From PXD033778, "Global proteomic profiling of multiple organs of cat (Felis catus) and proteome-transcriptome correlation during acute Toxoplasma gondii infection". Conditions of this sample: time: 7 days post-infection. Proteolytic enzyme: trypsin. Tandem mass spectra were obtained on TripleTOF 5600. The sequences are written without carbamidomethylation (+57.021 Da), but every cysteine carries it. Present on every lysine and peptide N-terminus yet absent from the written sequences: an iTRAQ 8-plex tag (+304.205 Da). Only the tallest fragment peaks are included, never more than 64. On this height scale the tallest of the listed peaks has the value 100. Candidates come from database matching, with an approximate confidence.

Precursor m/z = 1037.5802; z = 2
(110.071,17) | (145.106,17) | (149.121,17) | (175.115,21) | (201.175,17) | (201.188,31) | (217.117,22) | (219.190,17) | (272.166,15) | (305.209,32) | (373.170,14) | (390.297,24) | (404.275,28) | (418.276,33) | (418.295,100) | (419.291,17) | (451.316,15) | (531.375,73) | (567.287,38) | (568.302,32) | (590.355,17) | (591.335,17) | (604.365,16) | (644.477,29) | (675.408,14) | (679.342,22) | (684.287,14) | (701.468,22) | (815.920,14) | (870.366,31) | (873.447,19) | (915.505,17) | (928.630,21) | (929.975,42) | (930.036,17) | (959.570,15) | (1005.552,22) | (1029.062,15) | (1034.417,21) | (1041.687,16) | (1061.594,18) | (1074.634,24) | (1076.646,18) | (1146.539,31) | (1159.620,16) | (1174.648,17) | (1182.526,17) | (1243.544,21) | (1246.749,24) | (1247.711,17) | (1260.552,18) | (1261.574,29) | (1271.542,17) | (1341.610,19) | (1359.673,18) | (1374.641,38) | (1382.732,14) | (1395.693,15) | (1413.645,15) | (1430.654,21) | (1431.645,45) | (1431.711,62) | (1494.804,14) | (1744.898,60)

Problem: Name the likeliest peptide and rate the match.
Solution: ILLGLNLYGMDYAASR (prob. 99%)

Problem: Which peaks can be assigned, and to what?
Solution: 175.12: y1, 305.21: cleaved tag, 390.30: a1, 418.30: b1, 531.38: b2, 567.29: y5, 644.48: b3, 701.47: b4, 870.37: y8, 928.63: b6, 1029.06: precursor-17^2, 1041.69: b7, 1146.54: y10, 1243.54: y11-17, 1260.55: y11, 1413.65: y13-17, 1430.65: y13

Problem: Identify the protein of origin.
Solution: Chitinase domain-containing protein 1 (A0ABI7W529), residues 373 to 388 (other genes whose proteins hold it: 3).